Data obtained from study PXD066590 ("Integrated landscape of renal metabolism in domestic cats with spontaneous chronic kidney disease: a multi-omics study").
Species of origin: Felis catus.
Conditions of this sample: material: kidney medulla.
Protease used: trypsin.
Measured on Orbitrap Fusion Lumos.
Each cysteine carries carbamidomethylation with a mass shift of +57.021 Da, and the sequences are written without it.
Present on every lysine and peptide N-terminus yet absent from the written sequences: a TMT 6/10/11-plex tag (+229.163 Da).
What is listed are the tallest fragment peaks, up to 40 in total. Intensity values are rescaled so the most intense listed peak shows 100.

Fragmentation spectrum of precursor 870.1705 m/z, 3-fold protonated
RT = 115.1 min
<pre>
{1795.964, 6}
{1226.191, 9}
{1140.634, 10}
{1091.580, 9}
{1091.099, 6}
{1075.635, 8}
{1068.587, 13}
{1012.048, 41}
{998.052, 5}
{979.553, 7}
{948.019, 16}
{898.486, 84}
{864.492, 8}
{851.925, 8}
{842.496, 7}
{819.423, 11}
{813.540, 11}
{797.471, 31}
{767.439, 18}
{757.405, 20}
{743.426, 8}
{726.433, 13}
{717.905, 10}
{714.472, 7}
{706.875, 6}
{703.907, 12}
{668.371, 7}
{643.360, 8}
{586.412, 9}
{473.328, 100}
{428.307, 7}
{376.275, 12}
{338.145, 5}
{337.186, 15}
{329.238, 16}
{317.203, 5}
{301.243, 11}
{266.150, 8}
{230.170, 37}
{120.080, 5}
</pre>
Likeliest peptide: VVNNSPRPQNVVFDVQIPK, 99%
Modified residues: only the fixed ones
Elemental formula: C112[13C]8H196N30[15N]2O32
Precursor error: -0.2 ppm
Matched intensity: 73%
Bond coverage: 11 of 18
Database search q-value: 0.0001
From protein: Inter-alpha-trypsin inhibitor heavy chain 2 (ITIH2, A0ABI7Y5K4)
Position in protein: 94-112
Precursor neutral mass: 2607.490 Da
Labelled peaks: y2 at 473.328; b14++ at 898.486; b16++ at 1012.048; whole tag at 230.170; b12++ at 767.439; b15++ at 948.019; b1 at 329.238; b17++ at 1068.587; y1 at 376.275; a1 at 301.243; y5 at 813.540; b11++ at 717.905; y18++ at 1140.634; y3 at 586.412; y7 at 1075.635; b5 at 743.426; parent-NH3+++ at 864.492; y4 at 714.472; b2 at 428.307; b10++ at 668.371; b7-NH3 at 979.553; y17++ at 1091.099; b14 at 1795.964; immonium F at 120.080